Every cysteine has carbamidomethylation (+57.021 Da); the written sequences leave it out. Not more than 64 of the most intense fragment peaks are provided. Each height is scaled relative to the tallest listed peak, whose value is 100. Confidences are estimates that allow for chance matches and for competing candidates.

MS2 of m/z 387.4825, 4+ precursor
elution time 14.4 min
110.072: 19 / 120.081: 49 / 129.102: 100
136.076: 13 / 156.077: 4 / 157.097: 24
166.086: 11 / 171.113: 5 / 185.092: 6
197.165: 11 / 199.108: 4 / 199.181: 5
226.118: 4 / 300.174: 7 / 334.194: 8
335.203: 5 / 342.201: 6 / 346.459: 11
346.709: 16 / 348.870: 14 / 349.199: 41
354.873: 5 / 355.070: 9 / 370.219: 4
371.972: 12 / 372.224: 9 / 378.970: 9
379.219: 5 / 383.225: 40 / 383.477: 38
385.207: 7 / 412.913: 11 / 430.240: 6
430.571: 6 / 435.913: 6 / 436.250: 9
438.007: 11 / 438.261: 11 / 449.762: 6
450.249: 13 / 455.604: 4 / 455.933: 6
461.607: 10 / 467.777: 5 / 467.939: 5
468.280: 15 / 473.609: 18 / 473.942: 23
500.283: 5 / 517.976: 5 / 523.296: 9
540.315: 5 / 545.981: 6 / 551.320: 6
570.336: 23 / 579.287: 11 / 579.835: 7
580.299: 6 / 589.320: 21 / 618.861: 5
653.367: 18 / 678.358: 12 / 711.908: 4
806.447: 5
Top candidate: KIKDQKKVERQF
Posterior probability: 0.99
Modifications: none
Bond coverage: 10 of 11
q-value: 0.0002
From protein: TBC1 domain family member 9B (TBC1D9B, Q66K14)
Protein positions: 1226-1237
Species: Homo sapiens
Assignments:
120.081	immonium F
166.086	y1
354.873	y8(3+)
383.225	precursor-NH3(4+)
383.477	precursor-NH3(4+) M+1
435.913	y10(3+)
436.250	y10(3+) M+1
450.249	y3
467.777	y7(2+)
468.280	b4-NH3
473.609	y11(3+)
473.942	y11(3+) M+1
500.283	internal-KDQK
523.296	y8-NH3(2+)
579.287	y4
589.320	y9(2+)
653.367	y10(2+)
678.358	y5
806.447	y6

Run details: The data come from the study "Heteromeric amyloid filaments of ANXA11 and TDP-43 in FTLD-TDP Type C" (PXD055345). Taxon: Homo sapiens. Conditions of this sample: material: prefrontal cortex, sarkosyl-insoluble filament extract; clinical group: FTLD-TDP type C; extract: sarkosyl-insoluble, chymotrypsin digest; fraction: 4. Proteins were digested with chymotrypsin. The instrument was Q Exactive Plus, and the fragmentation method was HCD.